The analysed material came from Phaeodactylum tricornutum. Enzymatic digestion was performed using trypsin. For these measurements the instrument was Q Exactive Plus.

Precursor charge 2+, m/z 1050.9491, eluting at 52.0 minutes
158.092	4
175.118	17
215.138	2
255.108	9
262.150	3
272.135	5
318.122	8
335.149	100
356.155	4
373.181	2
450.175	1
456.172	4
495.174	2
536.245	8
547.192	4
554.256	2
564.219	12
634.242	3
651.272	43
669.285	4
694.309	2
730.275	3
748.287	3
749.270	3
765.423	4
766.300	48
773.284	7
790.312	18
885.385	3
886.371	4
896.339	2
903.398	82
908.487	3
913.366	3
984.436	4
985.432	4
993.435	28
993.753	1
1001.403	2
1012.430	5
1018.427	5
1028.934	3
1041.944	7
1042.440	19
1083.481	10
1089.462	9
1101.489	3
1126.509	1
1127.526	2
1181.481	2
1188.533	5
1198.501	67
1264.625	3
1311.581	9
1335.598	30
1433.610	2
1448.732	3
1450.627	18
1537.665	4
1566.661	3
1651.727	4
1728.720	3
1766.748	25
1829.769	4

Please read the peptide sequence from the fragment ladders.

The neutral mass of the precursor (m/z 1050.9491, 2+) is 2099.884 Da.

y series from the C-terminal end, starting value H2O + H+ (19.018):
y1 175.118: +156.100 = R
y2 335.149: +160.031 = C(+57.02)
y3 450.175: +115.026 = D
y4 564.219: +114.044 = N
y6 790.312: +226.093 = perhaps E + P (order unknown)
y7 903.398: +113.086 = L/I
y8 1018.427: +115.029 = D
y9 1089.462: +71.035 = A
y10 1188.533: +99.071 = V
y11 1335.598: +147.065 = F
y12 1450.627: +115.029 = D
y14 1728.720: +278.093 = perhaps D + Y, or F + M, or M + M(+15.99) (order unknown)
y15 1829.769: +101.049 = T
The last y ion falls 271.12 short of MH+, which corresponds to perhaps D + R (order unknown)

b ladder from the N-terminus, baseline proton = 1.007:
b2 272.135: +271.128 = perhaps D + R (order unknown)
b3 373.181: +101.046 = T
b4 536.245: +163.064 = Y
b5 651.272: +115.027 = D
b6 766.300: +115.028 = D
b7 913.366: +147.066 = F
b8 1012.430: +99.064 = V
b9 1083.481: +71.051 = A
b10 1198.501: +115.020 = D
b11 1311.581: +113.080 = L/I
b13 1537.665: +226.084 = perhaps E + P (order unknown)
b14 1651.727: +114.062 = N
b15 1766.748: +115.021 = D
MH+ minus water minus the last b ion: 316.13 = perhaps C(+57.02) + R (order unknown)

What the steps support is {271.128}TYDDFVADL{226.084}NDC[Carbamidomethyl]R; they leave the rest open. Mass does not tell L from I, so L stands for either.

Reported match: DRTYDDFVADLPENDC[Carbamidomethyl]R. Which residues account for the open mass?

DR accounts for the 271.128 gap (calc. 271.128).
PE accounts for the 226.084 gap (calc. 226.095).
Total: 2099.885 Da calculated, 2099.884 Da from the precursor.

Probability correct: 99%
Explained peaks: [(158.09, "y1-NH3"), (175.12, "y1"), (255.11, "b2-NH3"), (272.14, "b2"), (318.12, "y2-NH3"), (335.15, "y2"), (356.16, "b3-NH3"), (373.18, "b3"), (450.18, "y3"), (456.17, "int(PEND)"), (495.17, "int(TYDD)"), (536.25, "b4"), (547.19, "y4-NH3"), (564.22, "y4"), (634.24, "b5-NH3"), (651.27, "b5"), (748.29, "b6-H2O"), (749.27, "b6-NH3"), (766.30, "b6"), (773.28, "y6-NH3"), (790.31, "y6"), (885.39, "y7-H2O"), (886.37, "y7-NH3"), (896.34, "b7-NH3"), (903.40, "y7"), (913.37, "b7"), (984.44, "y16-H2O^2+"), (993.44, "y16^2+"), (1001.40, "y8-NH3"), (1012.43, "b8"), (1018.43, "y8"), (1041.94, "p-H2O^2+"), (1042.44, "p-NH3^2+"), (1083.48, "b9"), (1089.46, "y9"), (1181.48, "b10-NH3"), (1188.53, "y10"), (1198.50, "b10"), (1311.58, "b11"), (1335.60, "y11"), (1433.61, "y12-NH3"), (1450.63, "y12"), (1537.67, "b13"), (1651.73, "b14"), (1728.72, "y14"), (1766.75, "b15"), (1829.77, "y15")]